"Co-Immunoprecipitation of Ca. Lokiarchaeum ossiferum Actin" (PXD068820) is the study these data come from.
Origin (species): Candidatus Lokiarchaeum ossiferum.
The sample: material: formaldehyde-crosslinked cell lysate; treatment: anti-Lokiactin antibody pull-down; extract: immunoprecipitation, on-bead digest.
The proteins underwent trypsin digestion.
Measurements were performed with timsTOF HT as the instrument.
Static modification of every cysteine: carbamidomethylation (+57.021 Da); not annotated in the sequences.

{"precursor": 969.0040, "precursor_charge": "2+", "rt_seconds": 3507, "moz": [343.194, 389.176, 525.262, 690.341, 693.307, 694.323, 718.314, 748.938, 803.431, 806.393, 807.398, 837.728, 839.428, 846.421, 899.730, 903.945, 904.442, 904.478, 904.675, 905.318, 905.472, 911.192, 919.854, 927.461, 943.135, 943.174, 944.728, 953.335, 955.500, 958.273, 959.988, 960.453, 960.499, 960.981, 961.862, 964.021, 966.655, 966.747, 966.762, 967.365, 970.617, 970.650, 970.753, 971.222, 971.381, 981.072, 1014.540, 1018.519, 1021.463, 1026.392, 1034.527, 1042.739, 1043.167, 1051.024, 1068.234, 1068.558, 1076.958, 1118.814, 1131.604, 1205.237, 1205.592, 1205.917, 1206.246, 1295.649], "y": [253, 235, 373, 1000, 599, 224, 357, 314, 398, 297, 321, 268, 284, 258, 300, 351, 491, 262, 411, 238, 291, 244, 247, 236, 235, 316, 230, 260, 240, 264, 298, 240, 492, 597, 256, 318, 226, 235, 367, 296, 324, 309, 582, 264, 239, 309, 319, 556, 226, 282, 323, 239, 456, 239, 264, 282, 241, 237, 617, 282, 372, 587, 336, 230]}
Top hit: IFTDSEILNTIGTEVER (0.90)
Formula: C84H137N21O31
Calculated monoisotopic mass: 1935.9789 Da
Mass error: +7.5 ppm
Explained intensity: 25%
Species: Candidatus Lokiarchaeum
Peak identities:
- y6, 690.34
- y7 +I, 803.43
- y8 +T, 904.48
- y9 +N, 1018.52
- y10 +L, 1131.60
- b6, 693.31
- b7 +I, 806.39
- y16-NH3²⁺, 903.95
- parent-H2O²⁺, 959.99
- parent-NH3²⁺, 960.50
- y16-NH3²⁺+i, 904.44